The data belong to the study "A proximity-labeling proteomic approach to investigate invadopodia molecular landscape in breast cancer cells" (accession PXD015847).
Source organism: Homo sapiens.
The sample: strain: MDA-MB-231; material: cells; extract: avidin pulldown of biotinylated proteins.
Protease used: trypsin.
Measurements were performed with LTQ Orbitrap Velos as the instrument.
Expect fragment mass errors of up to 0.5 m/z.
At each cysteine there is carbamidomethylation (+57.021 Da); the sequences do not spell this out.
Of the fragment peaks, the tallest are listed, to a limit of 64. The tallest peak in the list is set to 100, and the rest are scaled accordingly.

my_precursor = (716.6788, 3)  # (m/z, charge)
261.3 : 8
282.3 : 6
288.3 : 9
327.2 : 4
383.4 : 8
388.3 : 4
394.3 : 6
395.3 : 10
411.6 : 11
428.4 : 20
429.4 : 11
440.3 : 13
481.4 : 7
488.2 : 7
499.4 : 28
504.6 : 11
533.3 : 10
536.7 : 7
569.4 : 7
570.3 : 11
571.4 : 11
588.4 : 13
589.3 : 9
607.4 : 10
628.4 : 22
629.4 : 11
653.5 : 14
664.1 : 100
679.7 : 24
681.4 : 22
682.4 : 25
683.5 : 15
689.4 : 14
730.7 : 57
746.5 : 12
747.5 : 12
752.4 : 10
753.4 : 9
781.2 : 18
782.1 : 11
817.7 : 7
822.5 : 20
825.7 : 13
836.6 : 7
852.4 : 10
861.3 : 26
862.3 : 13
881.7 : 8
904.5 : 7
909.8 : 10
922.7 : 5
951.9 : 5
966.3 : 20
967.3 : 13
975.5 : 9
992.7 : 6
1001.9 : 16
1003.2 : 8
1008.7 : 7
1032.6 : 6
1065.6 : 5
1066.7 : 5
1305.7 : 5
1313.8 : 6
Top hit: none found